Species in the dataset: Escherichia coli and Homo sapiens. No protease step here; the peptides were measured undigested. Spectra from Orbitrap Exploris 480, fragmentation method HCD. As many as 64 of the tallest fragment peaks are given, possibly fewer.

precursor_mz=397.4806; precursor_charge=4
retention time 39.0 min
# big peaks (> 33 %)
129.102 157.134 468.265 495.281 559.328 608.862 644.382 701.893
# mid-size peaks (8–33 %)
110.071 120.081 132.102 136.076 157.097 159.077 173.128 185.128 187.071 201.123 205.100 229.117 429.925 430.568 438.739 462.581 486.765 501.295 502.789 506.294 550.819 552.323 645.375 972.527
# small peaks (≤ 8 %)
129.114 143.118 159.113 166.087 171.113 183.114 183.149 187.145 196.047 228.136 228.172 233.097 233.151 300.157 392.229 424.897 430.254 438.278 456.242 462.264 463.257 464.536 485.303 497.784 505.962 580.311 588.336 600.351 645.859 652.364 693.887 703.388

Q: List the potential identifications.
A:
- AIDAVKPGVRYREL (0.99)

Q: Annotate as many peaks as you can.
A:
y1	132.102
y4	580.311
y8++	495.281
y9++	559.328
y10++	608.862
y11++	644.382
y11+++	429.925
y12++	701.893
y12+++	468.265
y13+++	505.962
b2	185.128
b3	300.157
y8-NH3	972.527
y8-NH3++	486.765
y9-NH3++	550.819
y10-NH3++	600.351
a2	157.134
internal GV-CO	129.102
internal AV-CO	143.118
internal GV	157.097
internal DA-CO	159.077
internal AV	171.113
internal DA	187.071
internal ID-CO	201.123
internal VK	228.172
internal ID	229.117
Imm-R	129.114
Imm-Y	136.076
y13+++ isotope	506.294

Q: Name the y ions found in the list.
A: y1, y4, y8, y9, y10, y11, y12 and y13.